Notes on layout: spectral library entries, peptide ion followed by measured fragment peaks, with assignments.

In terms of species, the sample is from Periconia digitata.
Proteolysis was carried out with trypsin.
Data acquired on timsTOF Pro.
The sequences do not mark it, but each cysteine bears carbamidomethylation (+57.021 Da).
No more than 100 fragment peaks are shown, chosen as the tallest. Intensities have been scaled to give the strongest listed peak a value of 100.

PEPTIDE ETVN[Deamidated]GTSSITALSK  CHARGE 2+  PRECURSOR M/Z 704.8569
213.095 2
215.097 2
231.099 2 b2
234.138 1
284.149 2
294.138 3
312.152 9 b3-H2O
330.171 2 b3
346.118 2
347.223 2 y3
373.170 1 int. TVN[Deamidated]G
385.134 1
389.138 2
409.162 2
418.258 4 y4
425.156 1
428.155 5 b4-NH3
445.192 5 b4
447.168 1
451.219 1
459.207 2
472.232 1
474.210 2
486.264 5
501.297 1 y5-H2O
502.207 2 b5
517.271 1
519.308 12 y5
525.237 1
531.270 7 y11-H2O++
532.255 2
549.226 5
558.230 2
566.233 3
576.227 4
584.240 2
585.249 6 b6-H2O
601.288 7
606.264 2
626.277 2
632.283 3
632.392 9 y6
645.354 6
647.829 4
653.265 2
667.294 2
674.346 5
695.281 5
696.348 13 parent-NH3++
702.283 3
714.375 10
719.425 11 y7
723.271 2
741.299 2
747.296 3
759.303 1 b8-H2O
759.430 3
773.380 4
791.356 2
803.384 1
804.379 5
806.348 2
806.458 28 y8
808.449 2
810.402 2
815.422 22
829.415 2
845.402 1
854.384 4
895.346 4
907.501 24 y9
929.691 1
946.513 2 y10-H2O
962.486 6
963.519 10
966.460 9
972.436 3
1026.467 3
1028.476 2
1044.479 1 b11-H2O
1045.510 3
1046.489 2
1061.538 5 y11-H2O
1062.512 24 b11
1064.541 3
1077.480 2
1079.554 100 y11
1095.476 2
1140.570 7
1157.567 2 b12-H2O
1160.612 10 y12-H2O
1178.612 98 y12
1193.572 2
1297.559 1
1336.664 4
1354.672 11
1367.634 4
1372.691 41
1390.685 24
1408.704 95 parent
Chance of being right: 0.99

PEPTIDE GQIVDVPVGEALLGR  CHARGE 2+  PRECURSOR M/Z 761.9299
242.148 1 int. QI
299.166 3 b3
314.199 3
328.186 1 int. IVD
353.217 3 int. VPVG
370.201 2
373.172 1
385.202 1
396.223 2
398.240 3 b4
400.182 3
407.261 1
414.187 1
456.267 1 y9++
467.257 1
499.246 9
501.257 2
513.260 10 b5
524.303 1
529.337 3 y5
542.263 1
553.218 1
553.293 2
567.315 3 int. PVGEAL
577.298 2
584.329 4
589.243 2
594.301 3
612.330 30 b6
612.851 1 y12++
614.333 4
621.351 2
632.245 2
641.270 1
658.398 2 y6
669.371 5
688.405 1
691.426 1
696.346 2
712.286 2
715.406 4 y7
721.795 2
732.307 2
738.789 2
739.358 2
763.787 2
764.882 2
765.790 2
776.233 1
783.423 1
785.337 2
805.309 1
808.457 2 b8
814.477 5 y8
829.403 2
880.463 1
890.495 2
903.565 1
911.524 100 y9
912.221 2
913.780 1
915.566 2
978.545 2
991.522 2
1010.600 8 y10
1013.611 1
1014.216 2
1125.613 5 y11
1126.396 2
1126.630 17
1178.645 2 b12
1224.696 11 y12
1256.638 2
1291.705 2 b13
1350.756 1
1504.886 3
1506.818 4
1522.831 20
1524.857 7
2503.029 3
Chance of being right: 0.99